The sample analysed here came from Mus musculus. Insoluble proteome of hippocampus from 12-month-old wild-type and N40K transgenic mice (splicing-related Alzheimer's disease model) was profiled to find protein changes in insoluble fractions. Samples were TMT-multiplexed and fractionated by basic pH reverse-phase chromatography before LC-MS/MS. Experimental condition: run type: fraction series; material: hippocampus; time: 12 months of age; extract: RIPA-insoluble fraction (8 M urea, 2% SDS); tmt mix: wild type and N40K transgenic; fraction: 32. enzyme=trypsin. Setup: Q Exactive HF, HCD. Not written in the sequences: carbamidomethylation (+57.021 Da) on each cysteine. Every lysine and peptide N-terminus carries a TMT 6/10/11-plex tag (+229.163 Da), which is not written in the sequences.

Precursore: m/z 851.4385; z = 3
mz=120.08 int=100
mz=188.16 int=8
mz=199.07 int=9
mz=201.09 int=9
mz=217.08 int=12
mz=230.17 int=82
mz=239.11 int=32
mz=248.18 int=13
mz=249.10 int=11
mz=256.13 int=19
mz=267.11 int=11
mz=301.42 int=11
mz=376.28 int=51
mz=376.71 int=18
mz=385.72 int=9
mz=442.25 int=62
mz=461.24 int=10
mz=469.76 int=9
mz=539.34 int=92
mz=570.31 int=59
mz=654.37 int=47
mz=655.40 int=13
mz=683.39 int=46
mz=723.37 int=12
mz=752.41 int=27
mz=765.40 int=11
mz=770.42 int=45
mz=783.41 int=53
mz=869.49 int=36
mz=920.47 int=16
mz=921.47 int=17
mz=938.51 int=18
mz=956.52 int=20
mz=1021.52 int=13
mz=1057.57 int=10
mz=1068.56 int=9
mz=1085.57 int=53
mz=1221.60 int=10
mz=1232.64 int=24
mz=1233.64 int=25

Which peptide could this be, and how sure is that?
PDQISVSEFVAETHEDYK
Confidence: very high
Other possibilities: none in contention

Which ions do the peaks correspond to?
Imm-F (120.08); int SE-H2O (199.07); int AE (201.09); int SE (217.08); whole tag (230.17); int TH (239.11); int HE-H2O (249.10); int HE (267.11); y1 (376.28); b2 (442.25); y2 (539.34); b3 (570.31); y3 (654.37); a4 (655.40); b4 (683.39); b5-H2O (752.41); y4-H2O (765.40); b5 (770.42); y4 (783.41); b6 (869.49); y5 (920.47); y5 13C (921.47); b7-H2O (938.51); b7 (956.52); y6 (1021.52); a8 (1057.57); b8 (1085.57); y8 (1221.60); b9 (1232.64); b9 13C (1233.64)

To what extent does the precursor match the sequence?
The error is +3.5 ppm relative to the theoretical m/z of 851.4355.

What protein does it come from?
Arf-GAP with SH3 domain, ANK repeat and PH domain-containing protein 2 (Asap2, Q7SIG6), residues 2 to 19; the same sequence is also encoded elsewhere (other genes: 1).

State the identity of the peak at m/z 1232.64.
Peak at m/z 1232.64, assigned b9: the first 9 residues (PDQISVSEF), charge 1+.